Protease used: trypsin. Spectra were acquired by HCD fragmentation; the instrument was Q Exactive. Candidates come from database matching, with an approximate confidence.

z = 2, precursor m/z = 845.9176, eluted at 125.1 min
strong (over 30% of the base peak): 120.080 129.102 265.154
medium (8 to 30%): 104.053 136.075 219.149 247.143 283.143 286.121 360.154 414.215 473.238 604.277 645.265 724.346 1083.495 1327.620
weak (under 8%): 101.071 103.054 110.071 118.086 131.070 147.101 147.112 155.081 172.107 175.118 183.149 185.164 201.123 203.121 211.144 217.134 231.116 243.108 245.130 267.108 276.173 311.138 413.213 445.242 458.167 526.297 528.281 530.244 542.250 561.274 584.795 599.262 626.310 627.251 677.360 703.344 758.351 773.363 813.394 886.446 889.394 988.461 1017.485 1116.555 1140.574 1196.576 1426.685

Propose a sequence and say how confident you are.
YFKPGMPFDLMVFV (0.99)

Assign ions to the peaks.
imm. M: 104.053
y1: 118.086
imm. F: 120.080
imm. Y: 136.075
internal PG: 155.081
internal MV-CO: 203.121
internal PF-CO: 217.134
internal MV: 231.116
internal PF: 245.130
y2-H2O: 247.143
y2: 265.154
a2: 283.143
internal PGM: 286.121
b2: 311.138
internal PFD: 360.154
internal KPGM: 414.215
internal PFDL: 473.238
internal PGMPF: 530.244
b9(2+): 542.250
internal PFDLM: 604.277
internal PGMPFD: 645.265
internal PFDLMV: 703.344
b6: 724.346
b9: 1083.495
b10: 1196.576
b11: 1327.620
b12: 1426.685

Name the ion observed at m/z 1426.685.
The ion at m/z 1426.685 is b12, corresponding to the first 12 residues (YFKPGMPFDLMV), charge 1+.